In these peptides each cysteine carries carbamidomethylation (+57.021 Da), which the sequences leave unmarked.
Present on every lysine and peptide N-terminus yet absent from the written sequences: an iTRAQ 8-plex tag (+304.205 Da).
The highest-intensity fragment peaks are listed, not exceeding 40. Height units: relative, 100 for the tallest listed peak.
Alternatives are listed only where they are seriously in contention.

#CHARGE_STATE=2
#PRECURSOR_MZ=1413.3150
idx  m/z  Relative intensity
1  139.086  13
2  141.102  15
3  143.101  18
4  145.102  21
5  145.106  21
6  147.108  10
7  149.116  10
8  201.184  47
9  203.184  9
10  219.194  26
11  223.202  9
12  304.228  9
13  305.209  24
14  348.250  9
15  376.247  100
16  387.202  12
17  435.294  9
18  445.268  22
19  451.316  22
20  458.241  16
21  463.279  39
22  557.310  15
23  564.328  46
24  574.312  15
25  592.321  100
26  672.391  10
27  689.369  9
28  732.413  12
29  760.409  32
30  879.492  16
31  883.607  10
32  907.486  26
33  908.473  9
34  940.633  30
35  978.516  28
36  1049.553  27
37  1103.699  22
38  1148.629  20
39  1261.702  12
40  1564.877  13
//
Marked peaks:
mz,ion
451.316,y1 +K
883.607,y2 +K
940.633,y3 +G
1103.699,y4 +Y
376.247,b1 +A
463.279,b2 +S
592.321,b3 +E
689.369,b4 +P
760.409,b5 +A
907.486,b6 +F
978.516,b7 +A
1049.553,b8 +A
1148.629,b9 +V
1261.702,b10 +L
445.268,b2-H2O
574.312,b3-H2O
348.250,a1
564.328,a3
732.413,a5
387.202,internal PAFA
305.209,whole tag
Peptide candidates:
1. ASEPAFAAVLSQFVYGKK (very high)
Mods: only the fixed ones | Molecular formula: C111[13C]21H209N30[15N]3O34 | Calculated mass: 2824.6255 Da | Bonds covered: 14 of 17 | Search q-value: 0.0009 | Protein match: Phosphoenolpyruvate/phosphate translocator (Tpt1, Q84XB7) | Location: 182-199 | Organism: Phaeodactylum tricornutum | Measured neutral mass: 2824.615 Da

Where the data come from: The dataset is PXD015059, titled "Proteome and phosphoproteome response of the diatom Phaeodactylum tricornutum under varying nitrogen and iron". The sample was sourced from Phaeodactylum tricornutum. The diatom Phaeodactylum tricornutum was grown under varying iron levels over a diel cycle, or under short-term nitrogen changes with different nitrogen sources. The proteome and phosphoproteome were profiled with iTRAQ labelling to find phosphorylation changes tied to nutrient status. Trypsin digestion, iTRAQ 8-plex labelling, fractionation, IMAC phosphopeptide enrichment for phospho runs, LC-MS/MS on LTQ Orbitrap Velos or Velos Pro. The sample: material: cells. Digestion: trypsin. These spectra were measured on LTQ Orbitrap Velos.